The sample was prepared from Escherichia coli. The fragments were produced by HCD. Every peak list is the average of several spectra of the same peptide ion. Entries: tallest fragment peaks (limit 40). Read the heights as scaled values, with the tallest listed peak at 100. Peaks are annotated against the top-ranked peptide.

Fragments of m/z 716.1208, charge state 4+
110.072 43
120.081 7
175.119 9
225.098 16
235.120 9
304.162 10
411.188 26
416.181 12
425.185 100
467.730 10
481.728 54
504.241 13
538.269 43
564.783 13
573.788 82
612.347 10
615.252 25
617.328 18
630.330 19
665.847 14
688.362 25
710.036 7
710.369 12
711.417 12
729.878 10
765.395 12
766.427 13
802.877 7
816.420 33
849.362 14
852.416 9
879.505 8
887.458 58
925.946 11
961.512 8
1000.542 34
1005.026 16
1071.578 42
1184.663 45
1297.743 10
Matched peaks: y1 +R 175.119; b6 612.347; b7 +V 711.417; b9-18 879.505; imm. F 120.081
ID: ARADVVVVSIFVNPM(ox)QFDR(cit)PEDLAR (0.35); or AR(cit)ADVVVVSIFVNPM(ox)QFDRPEDLAR (0.10); or ARADVVVVSIFVN(deam)PM(ox)QFDRPEDLAR (0.05); or ARADVVVVSIFVNPM(ox)Q(deam)FDRPEDLAR (0.05); or other (0.45)